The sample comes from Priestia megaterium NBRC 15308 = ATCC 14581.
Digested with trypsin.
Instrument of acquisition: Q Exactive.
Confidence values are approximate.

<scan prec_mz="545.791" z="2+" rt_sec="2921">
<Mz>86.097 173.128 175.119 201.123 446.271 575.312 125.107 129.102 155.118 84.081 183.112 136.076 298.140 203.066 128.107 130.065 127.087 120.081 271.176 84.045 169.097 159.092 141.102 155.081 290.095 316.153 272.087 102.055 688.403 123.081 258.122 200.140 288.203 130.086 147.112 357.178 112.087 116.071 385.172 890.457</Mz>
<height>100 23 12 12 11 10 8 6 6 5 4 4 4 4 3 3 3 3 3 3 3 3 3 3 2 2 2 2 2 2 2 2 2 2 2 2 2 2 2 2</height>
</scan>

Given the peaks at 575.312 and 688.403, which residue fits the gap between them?
Gap of 113.091 observed, consistent with residue mass 113.084 for leucine or isoleucine (L/I).

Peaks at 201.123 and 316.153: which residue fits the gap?
Subtraction gives 115.030, which matches the residue mass of aspartate (D) (115.027).

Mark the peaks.
175.119 is y1 +R | 288.203 is y2 +L | 446.271 is y4 +SA | 575.312 is y5 +E | 688.403 is y6 +L | 890.457 is y8 +DS | 201.123 is b2 +LS | 316.153 is b3 +D | 271.176 is y2-NH3 | 183.112 is b2-H2O | 298.140 is b3-H2O | 385.172 is b4-H2O | 173.128 is a2 | 203.066 is internal SD | 84.045 is imm. E-H2O | 86.097 is imm. L/I | 102.055 is imm. E | 112.087 is imm. R-NH3

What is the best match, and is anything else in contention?
LSDSLESALR, 0.99

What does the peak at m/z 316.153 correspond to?
The annotation at m/z 316.153 is b3, which stands for the first 3 residues (LSD), charge 1+.

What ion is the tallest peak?
m/z 86.097 corresponds to imm. L/I, i.e. the immonium ion of leucine or isoleucine.